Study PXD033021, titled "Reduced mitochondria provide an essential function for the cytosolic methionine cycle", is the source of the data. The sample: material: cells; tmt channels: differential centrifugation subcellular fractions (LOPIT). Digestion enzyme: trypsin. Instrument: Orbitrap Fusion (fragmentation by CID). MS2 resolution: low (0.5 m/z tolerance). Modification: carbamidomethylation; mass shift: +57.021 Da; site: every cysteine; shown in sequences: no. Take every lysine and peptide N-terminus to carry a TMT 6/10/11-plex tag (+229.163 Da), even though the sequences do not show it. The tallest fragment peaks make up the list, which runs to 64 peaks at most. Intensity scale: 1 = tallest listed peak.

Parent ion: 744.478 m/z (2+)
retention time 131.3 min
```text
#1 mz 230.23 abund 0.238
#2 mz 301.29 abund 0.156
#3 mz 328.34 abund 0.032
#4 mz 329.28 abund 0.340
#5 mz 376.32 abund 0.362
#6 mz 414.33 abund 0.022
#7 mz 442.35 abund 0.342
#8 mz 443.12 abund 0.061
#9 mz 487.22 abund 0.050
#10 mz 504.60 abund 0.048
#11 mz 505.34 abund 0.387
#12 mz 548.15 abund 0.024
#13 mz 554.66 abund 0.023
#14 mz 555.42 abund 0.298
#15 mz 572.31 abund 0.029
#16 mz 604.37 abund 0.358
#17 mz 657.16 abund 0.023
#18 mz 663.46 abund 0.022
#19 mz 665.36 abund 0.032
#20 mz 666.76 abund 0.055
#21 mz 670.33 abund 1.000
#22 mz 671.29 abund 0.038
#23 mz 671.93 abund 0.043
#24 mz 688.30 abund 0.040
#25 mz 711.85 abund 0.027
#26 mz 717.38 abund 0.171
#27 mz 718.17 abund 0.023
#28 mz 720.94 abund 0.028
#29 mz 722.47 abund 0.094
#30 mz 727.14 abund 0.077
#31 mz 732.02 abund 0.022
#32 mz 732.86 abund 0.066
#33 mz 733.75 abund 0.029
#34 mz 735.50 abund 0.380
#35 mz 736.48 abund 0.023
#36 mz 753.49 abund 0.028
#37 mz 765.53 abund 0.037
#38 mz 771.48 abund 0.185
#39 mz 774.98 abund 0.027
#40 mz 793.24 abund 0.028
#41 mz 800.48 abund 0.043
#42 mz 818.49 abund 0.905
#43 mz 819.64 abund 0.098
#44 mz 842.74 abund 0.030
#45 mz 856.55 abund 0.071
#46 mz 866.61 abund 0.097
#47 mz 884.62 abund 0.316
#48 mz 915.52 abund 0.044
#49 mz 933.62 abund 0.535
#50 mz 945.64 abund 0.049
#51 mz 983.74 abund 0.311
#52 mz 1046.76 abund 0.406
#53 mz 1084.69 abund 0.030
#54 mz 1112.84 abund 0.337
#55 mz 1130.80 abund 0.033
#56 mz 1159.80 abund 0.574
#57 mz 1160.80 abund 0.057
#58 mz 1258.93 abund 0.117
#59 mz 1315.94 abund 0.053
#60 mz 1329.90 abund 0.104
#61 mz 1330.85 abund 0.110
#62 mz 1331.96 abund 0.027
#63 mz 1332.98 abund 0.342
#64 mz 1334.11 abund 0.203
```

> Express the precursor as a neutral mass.
It is 1486.941 Da, since (m/z − 1.00728) × 2 gives that value.

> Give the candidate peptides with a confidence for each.
VLLDTLVEK
Estimated confidence: firm
Not ruled out: none close

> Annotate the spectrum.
[(376.32, "y1"), (505.34, "y2"), (604.37, "y3"), (717.38, "y4"), (818.49, "y5"), (933.62, "y6"), (1046.76, "y7"), (1159.80, "y8"), (329.28, "b1"), (442.35, "b2"), (555.42, "b3"), (670.33, "b4"), (771.48, "b5"), (884.62, "b6"), (983.74, "b7"), (1112.84, "b8"), (800.48, "y5-18"), (915.52, "y6-18"), (753.49, "b5-18"), (866.61, "b6-18"), (301.29, "a1"), (414.33, "a2"), (1084.69, "a8"), (735.50, "precursor-18^2"), (671.29, "b4+i"), (819.64, "y5+i"), (1160.80, "y8+i")]

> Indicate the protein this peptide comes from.
DNA-directed RNA polymerase subunit (PAPYR_4329, A0ABQ8UK52), residues 1688 to 1696.

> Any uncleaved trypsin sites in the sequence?
None present.

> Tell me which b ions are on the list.
b1, b2, b3, b4, b5, b6, b7 and b8.